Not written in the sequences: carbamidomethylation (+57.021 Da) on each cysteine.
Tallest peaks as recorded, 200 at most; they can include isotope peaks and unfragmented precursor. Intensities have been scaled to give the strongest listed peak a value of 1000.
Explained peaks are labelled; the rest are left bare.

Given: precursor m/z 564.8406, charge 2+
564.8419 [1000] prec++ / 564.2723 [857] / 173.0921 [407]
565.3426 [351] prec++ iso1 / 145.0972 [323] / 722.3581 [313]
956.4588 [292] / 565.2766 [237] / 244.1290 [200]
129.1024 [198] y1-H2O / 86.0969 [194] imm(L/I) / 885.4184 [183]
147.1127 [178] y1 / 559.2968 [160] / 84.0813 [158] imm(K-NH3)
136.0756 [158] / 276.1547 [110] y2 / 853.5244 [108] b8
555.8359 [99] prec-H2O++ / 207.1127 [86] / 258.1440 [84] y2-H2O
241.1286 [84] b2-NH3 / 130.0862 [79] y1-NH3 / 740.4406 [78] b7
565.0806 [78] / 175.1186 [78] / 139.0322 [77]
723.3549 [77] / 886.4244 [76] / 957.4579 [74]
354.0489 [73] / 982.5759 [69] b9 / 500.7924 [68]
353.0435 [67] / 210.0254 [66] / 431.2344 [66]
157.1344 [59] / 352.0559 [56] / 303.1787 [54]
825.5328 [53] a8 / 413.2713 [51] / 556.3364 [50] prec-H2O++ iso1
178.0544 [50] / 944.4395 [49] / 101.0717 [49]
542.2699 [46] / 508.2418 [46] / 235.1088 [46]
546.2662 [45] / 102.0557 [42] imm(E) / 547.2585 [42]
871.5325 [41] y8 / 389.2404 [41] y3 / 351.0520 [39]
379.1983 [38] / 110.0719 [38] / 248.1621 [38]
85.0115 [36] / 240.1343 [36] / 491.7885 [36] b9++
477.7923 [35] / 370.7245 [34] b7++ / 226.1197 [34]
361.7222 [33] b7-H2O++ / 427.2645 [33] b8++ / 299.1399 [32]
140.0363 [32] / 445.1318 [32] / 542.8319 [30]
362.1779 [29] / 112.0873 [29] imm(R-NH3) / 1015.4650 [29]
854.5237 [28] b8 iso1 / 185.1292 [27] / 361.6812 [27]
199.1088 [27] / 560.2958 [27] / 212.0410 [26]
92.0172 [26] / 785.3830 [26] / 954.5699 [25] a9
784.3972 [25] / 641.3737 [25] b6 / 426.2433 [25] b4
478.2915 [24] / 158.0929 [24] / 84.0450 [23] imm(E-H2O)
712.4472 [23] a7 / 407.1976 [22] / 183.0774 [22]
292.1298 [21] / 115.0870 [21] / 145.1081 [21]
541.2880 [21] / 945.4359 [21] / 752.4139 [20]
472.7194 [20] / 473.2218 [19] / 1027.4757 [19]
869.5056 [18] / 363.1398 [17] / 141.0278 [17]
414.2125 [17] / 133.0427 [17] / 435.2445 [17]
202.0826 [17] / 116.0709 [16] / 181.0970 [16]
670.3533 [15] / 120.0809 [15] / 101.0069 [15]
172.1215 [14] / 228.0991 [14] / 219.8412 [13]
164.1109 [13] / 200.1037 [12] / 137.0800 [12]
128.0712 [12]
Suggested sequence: TRPASKVIEK (prob. 0.99)
Modifications: none; Share of listed intensity explained: 36%; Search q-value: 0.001; Neutral mass: 1127.667 Da; Stretches of unproven order: T1-R2, P3-A4, S5-K6
Further peaks fit a co-eluting peptide: TAAYYQQGAR (2+), giving b2 173.09 | y1 175.12 | b3 244.13 | y3 303.18 | y4 431.23 | y5 559.30 | y6 722.36 | y7 885.42 | y8 956.46

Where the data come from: The digest was prepared with trypsin. The mass spectrometer was Q Exactive.